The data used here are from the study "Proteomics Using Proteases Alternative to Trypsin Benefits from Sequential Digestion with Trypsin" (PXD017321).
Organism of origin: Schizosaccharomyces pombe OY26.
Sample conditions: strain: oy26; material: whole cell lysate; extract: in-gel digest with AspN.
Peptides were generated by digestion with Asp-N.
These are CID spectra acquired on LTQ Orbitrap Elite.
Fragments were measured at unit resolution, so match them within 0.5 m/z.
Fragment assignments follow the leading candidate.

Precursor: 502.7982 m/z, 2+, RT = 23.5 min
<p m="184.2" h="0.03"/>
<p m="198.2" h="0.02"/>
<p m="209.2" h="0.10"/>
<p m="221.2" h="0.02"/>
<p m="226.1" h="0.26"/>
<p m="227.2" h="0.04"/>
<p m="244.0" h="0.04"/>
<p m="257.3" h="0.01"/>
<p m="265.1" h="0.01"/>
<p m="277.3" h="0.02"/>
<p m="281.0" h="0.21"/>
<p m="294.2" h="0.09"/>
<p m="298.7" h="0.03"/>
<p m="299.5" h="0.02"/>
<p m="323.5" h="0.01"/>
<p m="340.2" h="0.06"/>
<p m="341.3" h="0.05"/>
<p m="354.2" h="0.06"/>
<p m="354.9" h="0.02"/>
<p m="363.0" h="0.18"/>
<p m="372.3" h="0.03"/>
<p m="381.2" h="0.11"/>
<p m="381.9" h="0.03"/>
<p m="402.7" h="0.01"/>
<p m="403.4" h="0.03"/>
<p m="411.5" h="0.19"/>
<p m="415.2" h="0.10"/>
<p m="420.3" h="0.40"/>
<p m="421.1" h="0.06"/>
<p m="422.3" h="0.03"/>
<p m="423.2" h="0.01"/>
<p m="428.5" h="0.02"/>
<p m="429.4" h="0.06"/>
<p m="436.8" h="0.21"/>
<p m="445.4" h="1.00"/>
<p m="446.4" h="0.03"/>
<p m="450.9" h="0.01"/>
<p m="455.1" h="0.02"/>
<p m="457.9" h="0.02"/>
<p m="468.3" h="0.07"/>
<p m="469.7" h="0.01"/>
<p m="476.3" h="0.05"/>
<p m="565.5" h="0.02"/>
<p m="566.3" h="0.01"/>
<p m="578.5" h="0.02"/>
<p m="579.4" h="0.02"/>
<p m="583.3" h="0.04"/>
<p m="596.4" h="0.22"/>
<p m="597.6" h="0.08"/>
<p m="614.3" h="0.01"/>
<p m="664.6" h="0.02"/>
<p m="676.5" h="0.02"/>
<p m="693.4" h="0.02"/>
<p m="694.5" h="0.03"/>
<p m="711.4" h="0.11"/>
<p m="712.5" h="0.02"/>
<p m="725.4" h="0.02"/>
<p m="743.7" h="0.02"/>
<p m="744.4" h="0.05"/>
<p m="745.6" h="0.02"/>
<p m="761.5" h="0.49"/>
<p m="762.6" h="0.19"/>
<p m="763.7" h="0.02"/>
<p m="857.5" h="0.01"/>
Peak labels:
y7 2+ 445.4
y6 761.5
b7 2+ 420.3
b2-H2O 226.1
y6 isotope 762.6
y6 2+ 381.2
b6 711.4
y2 294.2
y6-NH3 744.4
b2 244.0
b5 583.3
b6-NH3 694.5
b6 isotope 712.5
y2-NH3 277.3
y6-NH3 isotope 745.6
Proposed sequence: DKPNKKKF
Confidence: 0.99
Formula: C46H77N13O12; Mass error: +0.4 ppm; Intensity explained: 55%; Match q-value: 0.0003; Stretches of unproven order: P3-K5